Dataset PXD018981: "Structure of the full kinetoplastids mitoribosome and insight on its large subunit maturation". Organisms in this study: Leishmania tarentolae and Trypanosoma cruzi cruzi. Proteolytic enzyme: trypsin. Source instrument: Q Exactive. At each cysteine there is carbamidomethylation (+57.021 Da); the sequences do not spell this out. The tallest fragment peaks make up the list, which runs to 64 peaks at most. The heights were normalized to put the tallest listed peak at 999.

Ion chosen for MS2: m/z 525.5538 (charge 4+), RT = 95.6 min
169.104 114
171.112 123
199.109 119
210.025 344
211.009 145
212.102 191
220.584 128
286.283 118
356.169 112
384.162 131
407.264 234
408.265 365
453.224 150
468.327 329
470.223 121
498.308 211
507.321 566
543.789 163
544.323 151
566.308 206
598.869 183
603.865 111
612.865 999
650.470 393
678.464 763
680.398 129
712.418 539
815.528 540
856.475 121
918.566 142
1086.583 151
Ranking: {"RVIVPIHPTPNYPAHFIK": 0.90}
Modified residues: none
Molecular formula: C101H155N27O22
Mass error: +1.0 ppm
Share of listed intensity explained: 79%
Bonds covered: 8 of 17
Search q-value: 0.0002
Neutral mass: 2098.186 Da
Stretches of unproven order: R1-V4, P5-I6, P8-T9, P10-N11, P13-A14, F16-K18
Peak assignments:
* 171.112 = internal PT-CO
* 199.109 = internal PT
* 212.102 = internal PN
* 356.169 = internal AHF
* 407.264 = y(3)
* 408.265 = b(7)++
* 453.224 = internal PAHF
* 468.327 = b(4)
* 498.308 = b(9)-H2O++
* 507.321 = b(9)++
* 543.789 = y(9)++
* 544.323 = y(4)
* 566.308 = internal PAHFI
* 603.865 = b(11)-H2O++
* 612.865 = b(11)++
* 650.470 = a(6)
* 678.464 = b(6)
* 712.418 = y(6)
* 815.528 = b(7)
* 1086.583 = y(9)